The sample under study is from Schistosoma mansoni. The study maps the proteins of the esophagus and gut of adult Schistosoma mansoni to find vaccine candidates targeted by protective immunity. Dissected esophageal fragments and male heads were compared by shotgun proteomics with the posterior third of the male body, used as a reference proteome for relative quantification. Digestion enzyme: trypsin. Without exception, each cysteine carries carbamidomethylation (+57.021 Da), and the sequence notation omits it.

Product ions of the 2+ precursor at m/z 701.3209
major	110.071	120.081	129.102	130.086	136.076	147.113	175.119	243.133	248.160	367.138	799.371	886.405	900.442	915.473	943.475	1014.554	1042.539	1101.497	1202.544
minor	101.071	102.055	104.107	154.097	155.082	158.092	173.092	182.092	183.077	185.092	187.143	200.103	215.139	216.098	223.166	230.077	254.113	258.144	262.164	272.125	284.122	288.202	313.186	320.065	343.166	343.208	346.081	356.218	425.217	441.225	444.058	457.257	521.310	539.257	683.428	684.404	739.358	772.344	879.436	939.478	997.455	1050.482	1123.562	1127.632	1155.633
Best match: QATSQSPYNYSR [99%]
Modifications: none
Precursor mass error: -3.4 ppm
Observed mass: 1400.627 Da
Fragment matches: a1 = 101.071, Y immonium = 136.076, y1-NH3 = 158.092, y1 = 175.119, b2-H2O = 182.092, b2-NH3 = 183.077, b2 = 200.103, b3-NH3 = 284.122, y3 = 425.217, y4 = 539.257, y6 = 799.371, y7 = 886.405, y9 = 1101.497, y10 = 1202.544